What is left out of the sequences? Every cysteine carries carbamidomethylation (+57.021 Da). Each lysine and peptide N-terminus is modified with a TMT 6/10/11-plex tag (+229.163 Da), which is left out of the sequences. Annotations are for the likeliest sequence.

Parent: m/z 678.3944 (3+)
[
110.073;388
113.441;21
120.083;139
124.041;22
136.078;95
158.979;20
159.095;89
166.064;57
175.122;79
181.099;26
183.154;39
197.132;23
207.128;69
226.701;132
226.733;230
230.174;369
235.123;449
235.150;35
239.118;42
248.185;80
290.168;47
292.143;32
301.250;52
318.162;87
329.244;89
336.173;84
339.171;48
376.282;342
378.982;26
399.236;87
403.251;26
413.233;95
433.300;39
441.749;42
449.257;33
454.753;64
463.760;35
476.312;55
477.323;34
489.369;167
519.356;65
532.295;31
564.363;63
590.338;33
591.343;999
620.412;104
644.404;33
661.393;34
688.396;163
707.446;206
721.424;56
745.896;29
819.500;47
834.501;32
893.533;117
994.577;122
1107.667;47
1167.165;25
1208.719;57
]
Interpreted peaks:
* 110.073 = imm H
* 120.083 = imm F
* 159.095 = imm W
* 207.128 = int PH-CO
* 230.174 = tag ion
* 235.123 = int PH
* 239.118 = int HT
* 301.250 = a1
* 318.162 = int PHT-H2O
* 329.244 = b1
* 336.173 = int PHT
* 376.282 = y1
* 413.233 = b5²⁺
* 449.257 = int PHTI
* 454.753 = b6-H2O²⁺
* 463.760 = b6²⁺
* 476.312 = b2
* 477.323 = b2 M+1
* 489.369 = y2
* 591.343 = b3
* 620.412 = y3
* 688.396 = b4
* 707.446 = y4
* 893.533 = y5
* 994.577 = y6
* 1107.667 = y7
* 1208.719 = y8
Top candidate: VFDPHTITWSMLK, 99%
Modifications: only the fixed ones
Molecular formula: C90[13C]8H151N19[15N]2O23S
Monoisotopic mass: 2032.1221 Da
Error: +19.3 ppm
Bonds covered: 12 of 12
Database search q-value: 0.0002
Order not shown by the fragments: none

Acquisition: In terms of species, the sample is from Arabidopsis thaliana. The sample: material: whole seedlings. Peptides were generated by digestion with trypsin. The peptide ions were fragmented by HCD; the mass spectrometer was Q Exactive.